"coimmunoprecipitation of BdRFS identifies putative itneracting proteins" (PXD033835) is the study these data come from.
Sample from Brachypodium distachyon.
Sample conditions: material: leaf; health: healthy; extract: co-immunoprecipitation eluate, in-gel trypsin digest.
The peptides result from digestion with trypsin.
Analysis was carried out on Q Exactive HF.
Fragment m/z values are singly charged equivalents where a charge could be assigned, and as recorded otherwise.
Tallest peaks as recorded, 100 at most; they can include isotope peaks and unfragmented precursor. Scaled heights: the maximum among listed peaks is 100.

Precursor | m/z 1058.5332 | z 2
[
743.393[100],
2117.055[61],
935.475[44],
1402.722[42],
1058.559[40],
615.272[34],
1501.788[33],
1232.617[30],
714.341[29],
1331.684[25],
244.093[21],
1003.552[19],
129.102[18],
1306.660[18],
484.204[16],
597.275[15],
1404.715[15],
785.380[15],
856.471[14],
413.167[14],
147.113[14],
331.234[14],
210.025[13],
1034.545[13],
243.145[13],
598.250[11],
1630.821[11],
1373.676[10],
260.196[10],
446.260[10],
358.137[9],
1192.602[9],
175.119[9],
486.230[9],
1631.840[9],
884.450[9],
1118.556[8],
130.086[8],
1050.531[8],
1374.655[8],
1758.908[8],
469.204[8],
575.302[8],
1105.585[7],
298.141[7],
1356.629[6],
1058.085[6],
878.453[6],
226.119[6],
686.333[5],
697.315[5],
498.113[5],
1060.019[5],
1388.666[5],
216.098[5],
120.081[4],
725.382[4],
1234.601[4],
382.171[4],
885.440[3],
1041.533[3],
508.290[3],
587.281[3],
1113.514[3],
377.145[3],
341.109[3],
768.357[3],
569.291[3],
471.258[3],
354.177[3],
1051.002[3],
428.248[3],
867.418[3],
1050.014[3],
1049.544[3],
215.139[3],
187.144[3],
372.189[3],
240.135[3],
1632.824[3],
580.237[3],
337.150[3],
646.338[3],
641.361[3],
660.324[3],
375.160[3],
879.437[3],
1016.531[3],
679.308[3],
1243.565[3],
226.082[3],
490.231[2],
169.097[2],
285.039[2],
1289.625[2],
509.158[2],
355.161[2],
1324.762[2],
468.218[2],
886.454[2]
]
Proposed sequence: NENKEVAVNDFLPAEDAIK (confidence 0.99)
Calculated monoisotopic mass: 2115.0484 Da | Error: +1.6 ppm | Share of listed intensity explained: 62% | Cleavages seen: 16 of 18 | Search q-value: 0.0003 | Measured neutral mass: 2115.052 Da | Stretches of unproven order: N1-E2, N9-D10
Matched peaks: 147.113: y1, 260.196: y2, 331.234: y3, 446.260: y4, 575.302: y5, 646.338: y6, 743.393: y7, 856.471: y8, 1003.552: y9, 1232.617: y11, 1331.684: y12, 1402.722: y13, 1501.788: y14, 1630.821: y15, 1758.908: y16, 244.093: b2, 358.137: b3, 486.230: b4, 615.272: b5, 714.341: b6, 785.380: b7, 884.450: b8, 1113.514: b10, 1373.676: b12, 129.102: y1-H2O, 130.086: y1-NH3, 428.248: y4-H2O, 725.382: y7-H2O, 226.082: b2-H2O, 341.109: b3-NH3, 468.218: b4-H2O, 469.204: b4-NH3, 598.250: b5-NH3, 697.315: b6-NH3, 768.357: b7-NH3, 867.418: b8-NH3, 1243.565: b11-NH3, 1356.629: b12-NH3, 216.098: a2, 587.281: a5, 1050.014: prec-NH3++, 169.097: int PA, 243.145: int NK, 298.141: int PAE, 354.177: int ENK-H2O, 372.189: int ENK, 377.145: int NDF, 413.167: int PAED, 471.258: int NKEV, 484.204: int PAEDA, 490.231: int NDFL, 120.081: imm F